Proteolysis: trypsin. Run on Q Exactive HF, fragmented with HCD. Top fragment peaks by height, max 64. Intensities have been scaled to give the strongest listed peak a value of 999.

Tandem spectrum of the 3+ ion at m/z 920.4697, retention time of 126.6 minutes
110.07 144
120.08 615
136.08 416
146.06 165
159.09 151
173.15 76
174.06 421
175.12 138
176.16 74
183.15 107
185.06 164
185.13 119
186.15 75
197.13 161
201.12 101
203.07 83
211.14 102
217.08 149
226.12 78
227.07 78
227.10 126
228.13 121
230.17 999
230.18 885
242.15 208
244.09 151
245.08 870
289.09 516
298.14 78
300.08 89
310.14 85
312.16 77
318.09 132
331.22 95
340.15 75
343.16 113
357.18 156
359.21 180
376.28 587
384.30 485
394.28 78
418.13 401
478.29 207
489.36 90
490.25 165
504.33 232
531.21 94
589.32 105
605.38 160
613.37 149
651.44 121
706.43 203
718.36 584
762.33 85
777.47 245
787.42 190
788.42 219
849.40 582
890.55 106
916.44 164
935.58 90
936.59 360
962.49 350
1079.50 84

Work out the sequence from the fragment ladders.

With a charge of 3+, the precursor at m/z 920.4697 amounts to 2758.387 Da as a neutral molecule.

Start at 19.018 (water plus a proton) and follow the y series from the C-terminus:
y1 376.28: +357.26 = K(+229.16)
y2 504.33: +128.05 = Q
y3 605.38: +101.05 = T
y4 706.43: +101.05 = T
y5 777.47: +71.04 = A
y6 890.55: +113.08 = L/I
From the final y ion to the full peptide (MH+): 1868.84 = an unread stretch

b series, N-terminal residue first, counted from a proton (1.007):
b1 359.21: +358.20 = E with the terminal +229.16
b2 490.25: +131.04 = M
b3 589.32: +99.07 = V
b4 718.36: +129.04 = E
b5 849.40: +131.04 = M
b6 962.49: +113.09 = L/I

b 962.49 plus y 890.55 differs from the neutral mass plus two protons by 907.36 = an unread stretch

What the steps support is [TMT6plex]-EMVEML<907.36>LATTQK[TMT6plex]; they leave the rest open. L stands for leucine or isoleucine, which have the same mass.

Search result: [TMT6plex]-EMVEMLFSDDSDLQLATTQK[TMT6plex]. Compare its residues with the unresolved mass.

FSDDSDLQ weighs 907.356, for the gap of 907.36.
The whole peptide comes to 2758.381 Da, against 2758.387 measured.

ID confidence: near certain, 99%
Annotated peaks: 376.28: y1+, 504.33: y2+, 605.38: y3+, 706.43: y4+, 777.47: y5+, 890.55: y6+, 359.21: b1+, 490.25: b2+, 589.32: b3+, 718.36: b4+, 849.40: b5+, 962.49: b6+, 331.22: a1+, 300.08: internal-SDD-H2O, 318.09: internal-SDD, 357.18: internal-DLQ, 120.08: F immonium, 230.17: cleaved tag